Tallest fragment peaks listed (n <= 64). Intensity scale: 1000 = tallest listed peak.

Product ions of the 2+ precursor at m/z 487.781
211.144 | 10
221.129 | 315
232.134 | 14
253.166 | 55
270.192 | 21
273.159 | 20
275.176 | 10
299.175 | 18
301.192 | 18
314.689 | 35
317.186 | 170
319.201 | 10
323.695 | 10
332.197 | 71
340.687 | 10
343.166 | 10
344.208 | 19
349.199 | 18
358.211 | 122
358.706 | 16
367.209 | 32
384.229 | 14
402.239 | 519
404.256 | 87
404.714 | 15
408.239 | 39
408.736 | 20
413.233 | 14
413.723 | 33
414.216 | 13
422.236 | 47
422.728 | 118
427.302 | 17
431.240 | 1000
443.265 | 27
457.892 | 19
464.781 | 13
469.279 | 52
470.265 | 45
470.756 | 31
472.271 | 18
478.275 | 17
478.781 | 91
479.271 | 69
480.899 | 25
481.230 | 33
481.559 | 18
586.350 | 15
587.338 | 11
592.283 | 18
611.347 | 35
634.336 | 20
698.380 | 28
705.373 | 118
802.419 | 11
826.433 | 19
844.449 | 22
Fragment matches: 634.336 [y5], 705.373 [y6], 431.240 [y7++], 270.192 [b2], 472.271 [b4], 314.689 [b5++], 422.236 [b7++], 844.449 [y7-NH3], 422.728 [y7-NH3++], 253.166 [b2-NH3], 611.347 [b5-NH3], 698.380 [b6-NH3], 349.199 [b6-H2O++], 826.433 [b7-NH3], 413.233 [b7-H2O++], 413.723 [b7-NH3++], 478.781 [precursor-H2O++], 479.271 [precursor-NH3++]
Shortlist:
1. IRAMRSQL, 0.90
Neutral mass: 973.547 Da
Order taken from the database: S6-Q7

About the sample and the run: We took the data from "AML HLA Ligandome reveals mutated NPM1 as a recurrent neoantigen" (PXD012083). organism=Homo sapiens. The study profiles HLA class I and class II (HLA-DR) ligandomes of primary acute myeloid leukemia tumor samples and two AML cell lines to look for endogenous neoantigens from recurrent shared mutations such as NPM1. Thirteen patient PBMC samples were each measured three times with complementary acquisition methods on an Orbitrap Elite, and the cell lines were measured on a Fusion Lumos. Sample details: material: peripheral blood mononuclear cells; clinical group: acute myeloid leukemia; extract: HLA-bound peptides (immunoprecipitation). Protease treatment was omitted before the peptides were measured. Fragmentation mode: CID.